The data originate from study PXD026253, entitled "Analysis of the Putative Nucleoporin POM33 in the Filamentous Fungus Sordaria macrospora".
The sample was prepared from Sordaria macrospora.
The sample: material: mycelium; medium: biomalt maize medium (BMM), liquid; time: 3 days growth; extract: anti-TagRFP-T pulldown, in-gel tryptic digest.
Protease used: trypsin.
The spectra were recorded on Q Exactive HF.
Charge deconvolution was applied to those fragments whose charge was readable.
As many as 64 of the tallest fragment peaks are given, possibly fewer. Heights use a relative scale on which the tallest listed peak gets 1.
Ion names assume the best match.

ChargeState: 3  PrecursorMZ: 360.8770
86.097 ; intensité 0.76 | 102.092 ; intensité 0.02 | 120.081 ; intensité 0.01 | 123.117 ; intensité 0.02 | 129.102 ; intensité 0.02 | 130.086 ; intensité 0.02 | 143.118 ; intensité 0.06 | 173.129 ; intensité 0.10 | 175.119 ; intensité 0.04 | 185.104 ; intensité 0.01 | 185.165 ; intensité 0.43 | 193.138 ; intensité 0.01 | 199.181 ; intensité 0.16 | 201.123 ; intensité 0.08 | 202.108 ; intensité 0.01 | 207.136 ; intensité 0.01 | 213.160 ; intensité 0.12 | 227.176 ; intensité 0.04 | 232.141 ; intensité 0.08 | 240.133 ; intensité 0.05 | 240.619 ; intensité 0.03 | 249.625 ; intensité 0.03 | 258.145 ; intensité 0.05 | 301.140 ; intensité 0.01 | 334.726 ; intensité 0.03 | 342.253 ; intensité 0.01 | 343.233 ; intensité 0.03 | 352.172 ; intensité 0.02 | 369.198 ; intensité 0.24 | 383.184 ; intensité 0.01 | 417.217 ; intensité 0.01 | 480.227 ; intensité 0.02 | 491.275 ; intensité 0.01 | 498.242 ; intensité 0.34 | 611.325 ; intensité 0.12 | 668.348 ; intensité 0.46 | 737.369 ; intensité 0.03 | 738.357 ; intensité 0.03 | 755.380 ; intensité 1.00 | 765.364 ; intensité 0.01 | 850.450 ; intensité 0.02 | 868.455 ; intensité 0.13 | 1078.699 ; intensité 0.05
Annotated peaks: 175.119: y1, 232.141: y2, 369.198: y3, 185.104: y3²⁺, 498.242: y4, 249.625: y4²⁺, 611.325: y5, 668.348: y6, 755.380: y7, 491.275: y9²⁺, 213.160: b2, 352.172: y3-NH3, 480.227: y4-H2O, 240.619: y4-H2O²⁺, 737.369: y7-H2O, 738.357: y7-NH3, 850.450: y8-H2O, 185.165: a2, 173.129: int LS-CO, 199.181: int LL-CO, 201.123: int LS, 227.176: int LL, 240.133: int LSG-H2O, 258.145: int LSG, 86.097: L/I immonium
What it could be: {"VLLSGIEHGR": 0.99}
Modifications: none; Theoretical neutral mass: 1079.6087 Da; Matched intensity: 90%; Backbone bonds with an ion: 9 of 9; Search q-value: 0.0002; Protein: Tricalbin (SMACR_02980, A0A8S8ZX74); Species: Sordaria macrospora